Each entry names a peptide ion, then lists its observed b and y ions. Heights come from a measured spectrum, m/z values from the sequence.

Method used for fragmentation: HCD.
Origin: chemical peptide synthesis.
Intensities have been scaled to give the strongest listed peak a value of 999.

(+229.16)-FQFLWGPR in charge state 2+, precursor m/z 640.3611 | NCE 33
175.119 = 230 y1
272.172 = 130 y2
329.193 = 250 y3
377.239 = 480 b1
505.297 = 430 b2
515.273 = 210 y4
628.357 = 160 y5
652.366 = 629 b3
765.450 = 999 b4
775.425 = 230 y6
903.484 = 410 y7
951.529 = 430 b5
1008.550 = 410 b6
1105.603 = 110 b7

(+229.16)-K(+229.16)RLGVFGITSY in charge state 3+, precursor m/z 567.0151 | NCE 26
182.081 = 300 y1
269.113 = 350 y2
370.161 = 60 y3
506.855 = 20 b5²⁺
580.389 = 30 b6²⁺
608.900 = 190 b7²⁺
665.442 = 769 b8²⁺
715.966 = 999 b9²⁺
759.482 = 649 b10²⁺

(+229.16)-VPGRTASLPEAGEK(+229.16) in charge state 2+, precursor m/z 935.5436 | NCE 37
329.239 = 999 b1
376.276 = 959 y1
483.313 = 50 b3
505.318 = 80 y2
562.340 = 310 y3
619.359 = 90 b10²⁺
633.377 = 509 y4
639.414 = 140 b4
683.388 = 70 b12²⁺
694.391 = 60 y11²⁺
747.909 = 100 b13²⁺
771.428 = 719 y13²⁺
859.472 = 709 y6
898.531 = 70 b7
972.556 = 110 y7
1011.615 = 110 b8
1231.673 = 100 y10
1237.710 = 240 b10
1494.811 = 90 b13
1541.849 = 230 y13

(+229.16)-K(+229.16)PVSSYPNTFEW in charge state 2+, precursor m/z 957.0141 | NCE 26
205.097 = 20 y1
334.140 = 20 y2
481.208 = 10 y3
560.842 = 170 b6²⁺
587.428 = 200 b1
609.368 = 30 b7²⁺
666.390 = 160 b8²⁺
716.914 = 450 b9²⁺
783.549 = 50 b3
790.448 = 310 b10²⁺
793.352 = 210 y6
854.969 = 999 b11²⁺
870.581 = 40 b4
1120.677 = 400 b6
1326.600 = 40 y11
1331.772 = 50 b8
1432.820 = 40 b9
1579.888 = 40 b10
1708.931 = 10 b11

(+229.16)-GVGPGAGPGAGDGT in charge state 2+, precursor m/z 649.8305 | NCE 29
177.087 = 40 y2
287.192 = 40 b1
349.135 = 60 y4
386.260 = 200 b2
443.282 = 190 b3
574.247 = 300 y7
597.356 = 210 b5
631.268 = 240 y8
668.393 = 899 b6
725.414 = 999 b7
879.489 = 200 b9
950.526 = 360 b10
1007.547 = 100 b11
1122.574 = 90 b12

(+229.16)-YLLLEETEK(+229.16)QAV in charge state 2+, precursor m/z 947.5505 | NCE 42
393.234 = 999 b1
506.318 = 769 b2
619.402 = 500 b3
674.440 = 160 y4
732.486 = 210 b4
789.463 = 30 b9²⁺
803.482 = 50 y5
853.492 = 20 b10²⁺
861.528 = 150 b5
904.530 = 70 y6
990.571 = 100 b6
1033.573 = 40 y7
1091.619 = 40 b7
1162.615 = 50 y8
1220.661 = 30 b8
1275.699 = 40 y9
1388.783 = 20 y10
1501.867 = 10 y11

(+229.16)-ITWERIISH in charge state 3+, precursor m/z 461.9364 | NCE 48
156.077 = 999 y1
243.109 = 210 y2
343.254 = 370 b1
356.193 = 30 y3
444.302 = 340 b2
458.266 = 350 b5²⁺
514.808 = 30 b6²⁺
571.350 = 10 b7²⁺
625.378 = 10 y5
630.381 = 180 b3
754.421 = 20 y6
759.424 = 200 b4
1028.609 = 20 b6
1041.548 = 20 y8

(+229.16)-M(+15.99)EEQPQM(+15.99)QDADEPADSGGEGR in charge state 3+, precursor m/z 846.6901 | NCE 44
175.119 = 220 y1
181.095 = 60 y3²⁺
232.140 = 460 y2
377.206 = 160 b1
418.204 = 50 y4
475.226 = 130 y5
506.248 = 210 b2
545.226 = 90 y11²⁺
562.258 = 999 y6
635.291 = 400 b3
677.285 = 170 y7
748.322 = 110 y8
763.349 = 519 b4
845.375 = 569 y9
974.417 = 210 y10
988.461 = 80 b6
1089.444 = 70 y11
1160.481 = 80 y12
1275.508 = 50 y13